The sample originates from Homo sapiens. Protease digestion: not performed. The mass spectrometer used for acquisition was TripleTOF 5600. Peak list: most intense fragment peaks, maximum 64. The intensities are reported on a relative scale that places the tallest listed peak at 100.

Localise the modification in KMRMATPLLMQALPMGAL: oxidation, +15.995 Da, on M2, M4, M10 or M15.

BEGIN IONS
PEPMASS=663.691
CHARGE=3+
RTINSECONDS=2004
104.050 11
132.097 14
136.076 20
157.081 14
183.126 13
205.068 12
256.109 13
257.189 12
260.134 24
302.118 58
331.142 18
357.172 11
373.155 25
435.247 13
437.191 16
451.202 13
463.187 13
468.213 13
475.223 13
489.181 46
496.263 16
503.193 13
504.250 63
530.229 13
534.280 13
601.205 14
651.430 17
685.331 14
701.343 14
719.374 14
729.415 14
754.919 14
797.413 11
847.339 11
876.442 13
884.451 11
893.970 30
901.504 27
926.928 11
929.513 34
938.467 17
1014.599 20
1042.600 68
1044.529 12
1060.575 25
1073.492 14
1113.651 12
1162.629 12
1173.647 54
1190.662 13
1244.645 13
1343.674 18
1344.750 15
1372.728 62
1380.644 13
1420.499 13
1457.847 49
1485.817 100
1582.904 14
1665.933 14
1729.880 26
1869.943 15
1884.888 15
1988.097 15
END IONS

KMRMATPLLMQALPM[+15.9949]GAL, with M15 as the site. Placement on M15 fits y5+ at 504.250, b12+ at 1372.728 and b13+ at 1485.817; placement on M10 does not. Judged by y5+ at 504.250, b9+ at 1042.600 and b13+ at 1485.817, the fit is to M15 and not to M4. ion(s): y5+ at 504.250, b9+ at 1042.600 and b13+ at 1485.817 | fits: M15 | does not fit: M2.

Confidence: near certain
Explained peaks: 132.097 y1+, 504.250 y5+, 1060.575 y10+, 719.374 b6+, 929.513 b8+, 1042.600 b9+, 1173.647 b10+, 1372.728 b12+, 1485.817 b13+, 1582.904 b14+, 1729.880 b15+, 893.970 b16++, 1665.933 y16-CH4SO+, 701.343 b6-H2O+, 1014.599 a9+, 1344.750 a12+, 205.068 M[+15.9949]G internal, 302.118 PM[+15.9949]G internal, 331.142 MQA internal, 373.155 PM[+15.9949]GA internal, 104.050 immonium M